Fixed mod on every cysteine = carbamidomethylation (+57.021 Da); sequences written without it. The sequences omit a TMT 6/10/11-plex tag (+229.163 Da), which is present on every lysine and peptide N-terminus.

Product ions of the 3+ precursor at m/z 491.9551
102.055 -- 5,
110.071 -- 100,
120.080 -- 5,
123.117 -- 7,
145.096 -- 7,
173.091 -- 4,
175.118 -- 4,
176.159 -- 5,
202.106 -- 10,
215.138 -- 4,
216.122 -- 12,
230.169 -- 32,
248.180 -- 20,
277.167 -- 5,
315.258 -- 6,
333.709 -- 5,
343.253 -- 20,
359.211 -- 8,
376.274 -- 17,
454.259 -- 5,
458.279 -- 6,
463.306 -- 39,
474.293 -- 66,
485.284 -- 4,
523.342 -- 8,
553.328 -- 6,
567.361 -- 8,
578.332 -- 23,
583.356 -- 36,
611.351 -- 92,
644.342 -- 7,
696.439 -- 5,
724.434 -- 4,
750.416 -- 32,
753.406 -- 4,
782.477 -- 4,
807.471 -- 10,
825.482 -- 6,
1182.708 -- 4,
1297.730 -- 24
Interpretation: IMHITADSK
Match confidence: 99%
Alternative assignments: none in contention
Modified residues: only the fixed ones
Chemical formula: C59[13C]8H114N14[15N]2O18S
Theoretical neutral mass: 1472.8427 Da
Mass error: +0.5 ppm
Matched intensity: 75%
Bonds covered: 8 of 8
Protein: Uncharacterized protein (NEMVEDRAFT_v1g242083, A7S0Z5)
Residues: 104-112
Organism: Nematostella vectensis
Order not fixed by the main ion series: none
Peaks accounted for: 376.274 [y1], 463.306 [y2], 578.332 [y3], 750.416 [y5], 343.253 [b1], 474.293 [b2], 611.351 [b3], 724.434 [b4], 825.482 [b5], 807.471 [b5-H2O], 315.258 [a1], 583.356 [a3], 696.439 [a4], 145.096 [TA-CO internal], 173.091 [TA internal], 215.138 [IT internal], 110.071 [Imm-H], 230.169 [tag ion]

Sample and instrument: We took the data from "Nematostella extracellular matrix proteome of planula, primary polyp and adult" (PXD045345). Material from Nematostella vectensis was analysed. Sample details: material: decellularized mesoglea (extracellular matrix). Proteins were cut into peptides with trypsin. Instrument used: Q Exactive.